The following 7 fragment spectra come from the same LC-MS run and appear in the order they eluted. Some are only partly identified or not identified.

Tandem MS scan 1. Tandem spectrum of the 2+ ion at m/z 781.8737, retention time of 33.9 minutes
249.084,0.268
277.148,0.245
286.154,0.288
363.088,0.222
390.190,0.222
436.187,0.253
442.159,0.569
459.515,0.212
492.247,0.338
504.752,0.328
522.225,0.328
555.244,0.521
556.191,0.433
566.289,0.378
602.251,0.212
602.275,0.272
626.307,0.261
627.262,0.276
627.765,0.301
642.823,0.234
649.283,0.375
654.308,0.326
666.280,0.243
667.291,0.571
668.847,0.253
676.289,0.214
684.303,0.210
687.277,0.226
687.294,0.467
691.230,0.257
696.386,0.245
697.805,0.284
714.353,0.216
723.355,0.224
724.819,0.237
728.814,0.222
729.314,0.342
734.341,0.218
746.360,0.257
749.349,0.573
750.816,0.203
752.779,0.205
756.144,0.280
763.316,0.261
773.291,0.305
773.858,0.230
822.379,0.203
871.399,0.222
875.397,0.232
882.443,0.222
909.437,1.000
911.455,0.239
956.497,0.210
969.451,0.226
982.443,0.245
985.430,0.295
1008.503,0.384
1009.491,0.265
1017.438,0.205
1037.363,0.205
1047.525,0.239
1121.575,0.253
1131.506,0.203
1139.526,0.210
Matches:
1) YDYLVQNTSFANK | moderate, 65%
Ions assigned:
249.084,0.268 = n/a
277.148,0.245 = n/a
286.154,0.288 = n/a
363.088,0.222 = n/a
390.190,0.222 = n/a
436.187,0.253 = n/a
442.159,0.569 = b3+
459.515,0.212 = n/a
492.247,0.338 = n/a
504.752,0.328 = y9++
522.225,0.328 = n/a
555.244,0.521 = b4+
556.191,0.433 = n/a
566.289,0.378 = y5+
602.251,0.212 = n/a
602.275,0.272 = n/a
626.307,0.261 = n/a
627.262,0.276 = n/a
627.765,0.301 = n/a
642.823,0.234 = y11++
649.283,0.375 = n/a
654.308,0.326 = b5+
666.280,0.243 = n/a
667.291,0.571 = n/a
668.847,0.253 = n/a
676.289,0.214 = n/a
684.303,0.210 = n/a
687.277,0.226 = n/a
687.294,0.467 = n/a
691.230,0.257 = n/a
696.386,0.245 = n/a
697.805,0.284 = n/a
714.353,0.216 = n/a
723.355,0.224 = n/a
724.819,0.237 = n/a
728.814,0.222 = n/a
729.314,0.342 = n/a
734.341,0.218 = n/a
746.360,0.257 = n/a
749.349,0.573 = n/a
750.816,0.203 = n/a
752.779,0.205 = n/a
756.144,0.280 = n/a
763.316,0.261 = n/a
773.291,0.305 = n/a
773.858,0.230 = n/a
822.379,0.203 = n/a
871.399,0.222 = n/a
875.397,0.232 = n/a
882.443,0.222 = n/a
909.437,1.000 = y8+
911.455,0.239 = n/a
956.497,0.210 = n/a
969.451,0.226 = n/a
982.443,0.245 = n/a
985.430,0.295 = n/a
1008.503,0.384 = y9+
1009.491,0.265 = n/a
1017.438,0.205 = n/a
1037.363,0.205 = n/a
1047.525,0.239 = n/a
1121.575,0.253 = y10+
1131.506,0.203 = n/a
1139.526,0.210 = n/a

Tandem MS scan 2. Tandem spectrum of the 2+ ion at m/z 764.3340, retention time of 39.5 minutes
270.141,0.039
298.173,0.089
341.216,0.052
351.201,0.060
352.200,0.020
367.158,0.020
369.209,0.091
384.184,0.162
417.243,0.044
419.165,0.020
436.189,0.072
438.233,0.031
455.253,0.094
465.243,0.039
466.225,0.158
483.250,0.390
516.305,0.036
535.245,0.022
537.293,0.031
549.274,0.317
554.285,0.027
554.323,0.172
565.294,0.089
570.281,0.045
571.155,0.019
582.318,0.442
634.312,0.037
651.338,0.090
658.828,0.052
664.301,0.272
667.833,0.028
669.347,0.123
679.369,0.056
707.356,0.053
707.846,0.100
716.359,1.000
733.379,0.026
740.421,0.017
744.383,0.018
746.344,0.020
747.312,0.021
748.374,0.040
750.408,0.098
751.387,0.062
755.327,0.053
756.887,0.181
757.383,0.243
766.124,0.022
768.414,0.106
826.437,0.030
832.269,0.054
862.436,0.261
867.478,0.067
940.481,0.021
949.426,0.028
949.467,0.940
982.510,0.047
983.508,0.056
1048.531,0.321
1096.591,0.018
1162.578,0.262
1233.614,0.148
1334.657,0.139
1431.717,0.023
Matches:
1) QGDDGDNFYVIER | high, 85%
Bonds covered: 5 of 12; Termini: one end was not made by the enzyme; Residues whose order the peaks leave open: Q1-D6, I11-R13
Ions assigned:
270.141,0.039 = n/a
298.173,0.089 = n/a
341.216,0.052 = n/a
351.201,0.060 = n/a
352.200,0.020 = n/a
367.158,0.020 = n/a
369.209,0.091 = n/a
384.184,0.162 = n/a
417.243,0.044 = y3+
419.165,0.020 = n/a
436.189,0.072 = n/a
438.233,0.031 = n/a
455.253,0.094 = n/a
465.243,0.039 = n/a
466.225,0.158 = n/a
483.250,0.390 = n/a
516.305,0.036 = y4+
535.245,0.022 = n/a
537.293,0.031 = n/a
549.274,0.317 = n/a
554.285,0.027 = n/a
554.323,0.172 = n/a
565.294,0.089 = n/a
570.281,0.045 = n/a
571.155,0.019 = b6-NH3+
582.318,0.442 = n/a
634.312,0.037 = n/a
651.338,0.090 = n/a
658.828,0.052 = n/a
664.301,0.272 = n/a
667.833,0.028 = n/a
669.347,0.123 = n/a
679.369,0.056 = y5+
707.356,0.053 = n/a
707.846,0.100 = n/a
716.359,1.000 = n/a
733.379,0.026 = n/a
740.421,0.017 = n/a
744.383,0.018 = n/a
746.344,0.020 = n/a
747.312,0.021 = n/a
748.374,0.040 = n/a
750.408,0.098 = n/a
751.387,0.062 = n/a
755.327,0.053 = precursor-H2O++
756.887,0.181 = n/a
757.383,0.243 = n/a
766.124,0.022 = n/a
768.414,0.106 = n/a
826.437,0.030 = y6+
832.269,0.054 = b8-NH3+
862.436,0.261 = n/a
867.478,0.067 = n/a
940.481,0.021 = y7+
949.426,0.028 = n/a
949.467,0.940 = n/a
982.510,0.047 = n/a
983.508,0.056 = n/a
1048.531,0.321 = n/a
1096.591,0.018 = n/a
1162.578,0.262 = n/a
1233.614,0.148 = n/a
1334.657,0.139 = n/a
1431.717,0.023 = n/a

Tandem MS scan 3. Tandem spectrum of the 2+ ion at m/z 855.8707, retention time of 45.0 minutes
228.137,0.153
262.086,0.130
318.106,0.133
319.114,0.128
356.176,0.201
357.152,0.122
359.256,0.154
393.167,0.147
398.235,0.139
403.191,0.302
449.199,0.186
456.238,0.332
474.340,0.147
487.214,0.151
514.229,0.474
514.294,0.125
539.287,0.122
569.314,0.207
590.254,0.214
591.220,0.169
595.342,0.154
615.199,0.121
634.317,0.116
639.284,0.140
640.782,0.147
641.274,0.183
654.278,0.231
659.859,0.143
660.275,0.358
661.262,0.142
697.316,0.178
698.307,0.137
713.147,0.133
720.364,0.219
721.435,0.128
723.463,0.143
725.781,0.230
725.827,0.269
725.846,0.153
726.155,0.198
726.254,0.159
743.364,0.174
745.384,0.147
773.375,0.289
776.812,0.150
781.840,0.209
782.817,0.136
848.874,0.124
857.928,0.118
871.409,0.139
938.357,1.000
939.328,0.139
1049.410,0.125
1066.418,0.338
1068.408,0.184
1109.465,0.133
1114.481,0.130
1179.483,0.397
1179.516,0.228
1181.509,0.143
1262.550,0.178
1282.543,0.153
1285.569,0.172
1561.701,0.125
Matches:
1) MEGLTLQDYSEHC(cam)K | very high, 99%
Bonds covered: 8 of 13; Termini: one end was not made by the enzyme; Residues whose order the peaks leave open: M1-E2, D8-Y9, S10-C13
Ions assigned:
228.137,0.153 = n/a
262.086,0.130 = n/a
318.106,0.133 = b3+
319.114,0.128 = n/a
356.176,0.201 = n/a
357.152,0.122 = n/a
359.256,0.154 = n/a
393.167,0.147 = n/a
398.235,0.139 = n/a
403.191,0.302 = n/a
449.199,0.186 = n/a
456.238,0.332 = n/a
474.340,0.147 = n/a
487.214,0.151 = n/a
514.229,0.474 = b5-H2O+
514.294,0.125 = n/a
539.287,0.122 = n/a
569.314,0.207 = n/a
590.254,0.214 = y9++
591.220,0.169 = n/a
595.342,0.154 = n/a
615.199,0.121 = n/a
634.317,0.116 = n/a
639.284,0.140 = n/a
640.782,0.147 = y10++
641.274,0.183 = n/a
654.278,0.231 = n/a
659.859,0.143 = n/a
660.275,0.358 = y5+
661.262,0.142 = n/a
697.316,0.178 = y11++
698.307,0.137 = n/a
713.147,0.133 = n/a
720.364,0.219 = n/a
721.435,0.128 = n/a
723.463,0.143 = n/a
725.781,0.230 = n/a
725.827,0.269 = y12++
725.846,0.153 = n/a
726.155,0.198 = n/a
726.254,0.159 = n/a
743.364,0.174 = n/a
745.384,0.147 = a7+
773.375,0.289 = b7+
776.812,0.150 = n/a
781.840,0.209 = y13-NH3++
782.817,0.136 = b13++
848.874,0.124 = n/a
857.928,0.118 = n/a
871.409,0.139 = n/a
938.357,1.000 = y7+
939.328,0.139 = n/a
1049.410,0.125 = n/a
1066.418,0.338 = y8+
1068.408,0.184 = n/a
1109.465,0.133 = n/a
1114.481,0.130 = n/a
1179.483,0.397 = n/a
1179.516,0.228 = y9+
1181.509,0.143 = n/a
1262.550,0.178 = y10-H2O+
1282.543,0.153 = n/a
1285.569,0.172 = n/a
1561.701,0.125 = y13-H2O+

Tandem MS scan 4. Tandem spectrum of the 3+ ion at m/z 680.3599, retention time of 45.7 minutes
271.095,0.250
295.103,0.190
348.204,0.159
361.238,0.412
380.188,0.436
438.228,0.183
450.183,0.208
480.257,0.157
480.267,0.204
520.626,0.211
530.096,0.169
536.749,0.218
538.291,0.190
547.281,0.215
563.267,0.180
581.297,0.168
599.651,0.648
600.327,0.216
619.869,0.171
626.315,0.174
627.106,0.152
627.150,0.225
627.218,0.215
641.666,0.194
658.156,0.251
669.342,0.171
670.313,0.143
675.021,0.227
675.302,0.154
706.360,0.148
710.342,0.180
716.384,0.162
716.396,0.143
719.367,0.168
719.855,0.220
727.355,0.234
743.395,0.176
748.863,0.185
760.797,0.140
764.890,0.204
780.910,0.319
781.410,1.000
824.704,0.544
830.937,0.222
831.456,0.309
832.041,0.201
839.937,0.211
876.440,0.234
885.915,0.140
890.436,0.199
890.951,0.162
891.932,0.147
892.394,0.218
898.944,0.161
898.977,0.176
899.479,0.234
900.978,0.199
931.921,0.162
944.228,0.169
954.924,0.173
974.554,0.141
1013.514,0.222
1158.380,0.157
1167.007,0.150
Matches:
1) LEHVEPLRPYESLDTLK | low, 50%
Ions assigned:
271.095,0.250 = n/a
295.103,0.190 = n/a
348.204,0.159 = n/a
361.238,0.412 = y3+
380.188,0.436 = b3+
438.228,0.183 = n/a
450.183,0.208 = n/a
480.257,0.157 = n/a
480.267,0.204 = n/a
520.626,0.211 = n/a
530.096,0.169 = n/a
536.749,0.218 = n/a
538.291,0.190 = n/a
547.281,0.215 = n/a
563.267,0.180 = n/a
581.297,0.168 = n/a
599.651,0.648 = y15+++
600.327,0.216 = n/a
619.869,0.171 = n/a
626.315,0.174 = n/a
627.106,0.152 = n/a
627.150,0.225 = n/a
627.218,0.215 = n/a
641.666,0.194 = n/a
658.156,0.251 = n/a
669.342,0.171 = n/a
670.313,0.143 = n/a
675.021,0.227 = n/a
675.302,0.154 = n/a
706.360,0.148 = n/a
710.342,0.180 = n/a
716.384,0.162 = n/a
716.396,0.143 = y12++
719.367,0.168 = n/a
719.855,0.220 = n/a
727.355,0.234 = n/a
743.395,0.176 = n/a
748.863,0.185 = n/a
760.797,0.140 = n/a
764.890,0.204 = n/a
780.910,0.319 = y13++
781.410,1.000 = n/a
824.704,0.544 = n/a
830.937,0.222 = n/a
831.456,0.309 = n/a
832.041,0.201 = n/a
839.937,0.211 = b14++
876.440,0.234 = n/a
885.915,0.140 = n/a
890.436,0.199 = b15++
890.951,0.162 = n/a
891.932,0.147 = n/a
892.394,0.218 = n/a
898.944,0.161 = n/a
898.977,0.176 = y15++
899.479,0.234 = y15++ iso1
900.978,0.199 = n/a
931.921,0.162 = n/a
944.228,0.169 = n/a
954.924,0.173 = n/a
974.554,0.141 = b8+
1013.514,0.222 = n/a
1158.380,0.157 = n/a
1167.007,0.150 = n/a

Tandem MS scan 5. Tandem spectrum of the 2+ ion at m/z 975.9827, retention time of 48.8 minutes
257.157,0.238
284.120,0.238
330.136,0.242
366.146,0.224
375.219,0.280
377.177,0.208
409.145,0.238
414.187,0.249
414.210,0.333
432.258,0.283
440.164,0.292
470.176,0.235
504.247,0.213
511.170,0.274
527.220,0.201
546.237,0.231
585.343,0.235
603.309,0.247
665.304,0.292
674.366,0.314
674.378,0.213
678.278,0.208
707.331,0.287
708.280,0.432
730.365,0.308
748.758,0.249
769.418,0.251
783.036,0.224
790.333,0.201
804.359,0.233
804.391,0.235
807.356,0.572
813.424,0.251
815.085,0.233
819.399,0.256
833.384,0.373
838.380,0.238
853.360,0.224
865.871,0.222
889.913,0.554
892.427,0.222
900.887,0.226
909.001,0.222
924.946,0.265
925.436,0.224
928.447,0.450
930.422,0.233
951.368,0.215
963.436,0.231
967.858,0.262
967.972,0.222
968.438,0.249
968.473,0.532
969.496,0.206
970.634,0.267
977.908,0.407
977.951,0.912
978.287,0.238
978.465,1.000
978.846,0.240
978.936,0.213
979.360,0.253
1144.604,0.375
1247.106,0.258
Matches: no reliable match

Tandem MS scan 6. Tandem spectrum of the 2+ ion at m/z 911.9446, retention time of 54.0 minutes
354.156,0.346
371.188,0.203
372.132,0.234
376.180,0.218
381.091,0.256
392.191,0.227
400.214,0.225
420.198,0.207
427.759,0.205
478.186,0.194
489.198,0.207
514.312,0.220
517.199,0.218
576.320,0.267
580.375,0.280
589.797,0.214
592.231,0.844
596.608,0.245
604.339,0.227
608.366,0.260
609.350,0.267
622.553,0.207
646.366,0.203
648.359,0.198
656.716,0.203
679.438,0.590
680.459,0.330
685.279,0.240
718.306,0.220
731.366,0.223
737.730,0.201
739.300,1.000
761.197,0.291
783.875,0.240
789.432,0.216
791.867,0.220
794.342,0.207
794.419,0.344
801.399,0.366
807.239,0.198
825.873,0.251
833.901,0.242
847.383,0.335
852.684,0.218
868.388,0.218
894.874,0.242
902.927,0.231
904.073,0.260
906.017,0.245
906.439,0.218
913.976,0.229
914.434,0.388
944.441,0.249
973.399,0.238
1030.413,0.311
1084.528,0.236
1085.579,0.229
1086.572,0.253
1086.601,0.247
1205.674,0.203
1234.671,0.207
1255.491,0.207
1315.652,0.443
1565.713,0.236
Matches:
1) KPVIAAVNGYAFGGGC(cam)EL | moderate, 75%
Ions assigned:
354.156,0.346 = n/a
371.188,0.203 = n/a
372.132,0.234 = n/a
376.180,0.218 = n/a
381.091,0.256 = n/a
392.191,0.227 = n/a
400.214,0.225 = n/a
420.198,0.207 = n/a
427.759,0.205 = n/a
478.186,0.194 = y4+
489.198,0.207 = n/a
514.312,0.220 = n/a
517.199,0.218 = y5-H2O+
576.320,0.267 = n/a
580.375,0.280 = b6+
589.797,0.214 = n/a
592.231,0.844 = y6+
596.608,0.245 = n/a
604.339,0.227 = n/a
608.366,0.260 = n/a
609.350,0.267 = n/a
622.553,0.207 = n/a
646.366,0.203 = n/a
648.359,0.198 = n/a
656.716,0.203 = n/a
679.438,0.590 = b7+
680.459,0.330 = n/a
685.279,0.240 = n/a
718.306,0.220 = n/a
731.366,0.223 = n/a
737.730,0.201 = n/a
739.300,1.000 = y7+
761.197,0.291 = n/a
783.875,0.240 = n/a
789.432,0.216 = n/a
791.867,0.220 = n/a
794.342,0.207 = n/a
794.419,0.344 = n/a
801.399,0.366 = n/a
807.239,0.198 = n/a
825.873,0.251 = n/a
833.901,0.242 = n/a
847.383,0.335 = n/a
852.684,0.218 = n/a
868.388,0.218 = n/a
894.874,0.242 = n/a
902.927,0.231 = n/a
904.073,0.260 = n/a
906.017,0.245 = n/a
906.439,0.218 = n/a
913.976,0.229 = n/a
914.434,0.388 = n/a
944.441,0.249 = n/a
973.399,0.238 = y9+
1030.413,0.311 = y10+
1084.528,0.236 = n/a
1085.579,0.229 = n/a
1086.572,0.253 = n/a
1086.601,0.247 = n/a
1205.674,0.203 = n/a
1234.671,0.207 = n/a
1255.491,0.207 = n/a
1315.652,0.443 = n/a
1565.713,0.236 = n/a

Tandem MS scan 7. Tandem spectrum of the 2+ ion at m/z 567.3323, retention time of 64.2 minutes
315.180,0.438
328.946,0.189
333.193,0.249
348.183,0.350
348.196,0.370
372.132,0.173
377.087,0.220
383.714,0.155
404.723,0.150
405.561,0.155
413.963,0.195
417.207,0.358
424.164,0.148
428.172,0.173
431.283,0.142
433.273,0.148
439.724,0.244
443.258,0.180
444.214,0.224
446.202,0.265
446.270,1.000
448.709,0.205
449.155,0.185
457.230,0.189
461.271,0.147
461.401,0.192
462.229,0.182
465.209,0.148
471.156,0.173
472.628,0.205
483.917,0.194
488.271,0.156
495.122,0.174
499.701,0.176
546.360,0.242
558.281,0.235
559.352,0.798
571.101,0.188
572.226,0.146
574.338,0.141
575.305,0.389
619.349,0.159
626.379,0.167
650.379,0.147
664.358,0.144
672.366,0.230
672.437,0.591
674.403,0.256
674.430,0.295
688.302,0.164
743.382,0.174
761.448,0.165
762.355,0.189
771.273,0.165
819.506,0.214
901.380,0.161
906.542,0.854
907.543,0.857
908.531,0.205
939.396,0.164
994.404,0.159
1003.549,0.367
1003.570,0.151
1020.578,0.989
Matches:
1) INSFIILWK | very high, 99%
Bonds covered: 7 of 8; Residues whose order the peaks leave open: W8-K9
Ions assigned:
315.180,0.438 = y2-H2O+
328.946,0.189 = n/a
333.193,0.249 = y2+
348.183,0.350 = n/a
348.196,0.370 = n/a
372.132,0.173 = n/a
377.087,0.220 = n/a
383.714,0.155 = n/a
404.723,0.150 = n/a
405.561,0.155 = n/a
413.963,0.195 = n/a
417.207,0.358 = n/a
424.164,0.148 = n/a
428.172,0.173 = n/a
431.283,0.142 = n/a
433.273,0.148 = n/a
439.724,0.244 = n/a
443.258,0.180 = n/a
444.214,0.224 = b4-H2O+
446.202,0.265 = n/a
446.270,1.000 = y3+
448.709,0.205 = n/a
449.155,0.185 = n/a
457.230,0.189 = n/a
461.271,0.147 = int(SFII)
461.401,0.192 = n/a
462.229,0.182 = b4+
465.209,0.148 = n/a
471.156,0.173 = n/a
472.628,0.205 = n/a
483.917,0.194 = n/a
488.271,0.156 = n/a
495.122,0.174 = n/a
499.701,0.176 = n/a
546.360,0.242 = n/a
558.281,0.235 = b5-NH3+
559.352,0.798 = y4+
571.101,0.188 = n/a
572.226,0.146 = n/a
574.338,0.141 = n/a
575.305,0.389 = b5+
619.349,0.159 = n/a
626.379,0.167 = n/a
650.379,0.147 = n/a
664.358,0.144 = n/a
672.366,0.230 = n/a
672.437,0.591 = y5+
674.403,0.256 = n/a
674.430,0.295 = n/a
688.302,0.164 = n/a
743.382,0.174 = n/a
761.448,0.165 = n/a
762.355,0.189 = n/a
771.273,0.165 = n/a
819.506,0.214 = y6+
901.380,0.161 = n/a
906.542,0.854 = y7+
907.543,0.857 = y7+ iso1
908.531,0.205 = n/a
939.396,0.164 = n/a
994.404,0.159 = n/a
1003.549,0.367 = n/a
1003.570,0.151 = y8-NH3+
1020.578,0.989 = y8+

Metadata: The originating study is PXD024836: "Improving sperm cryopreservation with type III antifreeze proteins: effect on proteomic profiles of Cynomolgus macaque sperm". Sample conditions: organism: Macaca fascicularis; material: sperm. Enzymatic digestion was performed using trypsin. Run on timsTOF Pro.